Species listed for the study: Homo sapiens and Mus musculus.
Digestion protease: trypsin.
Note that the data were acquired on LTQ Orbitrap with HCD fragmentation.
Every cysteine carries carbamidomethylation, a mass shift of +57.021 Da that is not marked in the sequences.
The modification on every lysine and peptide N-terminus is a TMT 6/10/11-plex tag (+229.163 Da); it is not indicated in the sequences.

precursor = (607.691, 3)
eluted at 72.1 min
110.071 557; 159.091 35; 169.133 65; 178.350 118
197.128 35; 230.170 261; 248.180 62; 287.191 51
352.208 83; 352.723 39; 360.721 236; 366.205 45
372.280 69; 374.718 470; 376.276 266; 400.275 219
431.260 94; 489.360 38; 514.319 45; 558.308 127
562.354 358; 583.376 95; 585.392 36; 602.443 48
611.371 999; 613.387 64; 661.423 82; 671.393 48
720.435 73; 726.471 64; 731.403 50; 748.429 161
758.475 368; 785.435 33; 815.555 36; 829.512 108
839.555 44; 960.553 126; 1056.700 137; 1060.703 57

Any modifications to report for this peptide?
Modifications to report: none.

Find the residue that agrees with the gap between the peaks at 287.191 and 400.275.
Taking the difference yields 113.084, in agreement with leucine or isoleucine (L/I), residue mass 113.084.

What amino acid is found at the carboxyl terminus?
Lysine, symbol K.

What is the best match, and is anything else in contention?
GLPNHIMAPVWK (confident)

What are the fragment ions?
611.37  b4
110.07  imm(H)
374.72  b5++
758.48  y4
562.35  y2
376.28  y1
230.17  whole tag
400.28  b2
748.43  b5
960.55  y6
829.51  y5
583.38  a4
431.26  b6++
661.42  y3
720.44  a5
372.28  a2
169.13  internal-PV-CO
287.19  b1
731.40  b5-NH3
366.21  b5-NH3++
159.09  imm(W)
197.13  internal-PV

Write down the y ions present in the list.
y1, y2, y3, y4, y5 and y6.

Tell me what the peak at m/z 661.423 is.
mz=661.423; ion=y3; description=the last 3 residues (VWK), charge 1+

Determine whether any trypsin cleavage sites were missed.
There are none.

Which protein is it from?
General transcription factor 3C polypeptide 2 (GTF3C2, Q8WUA4, Homo sapiens), residues 298 to 309.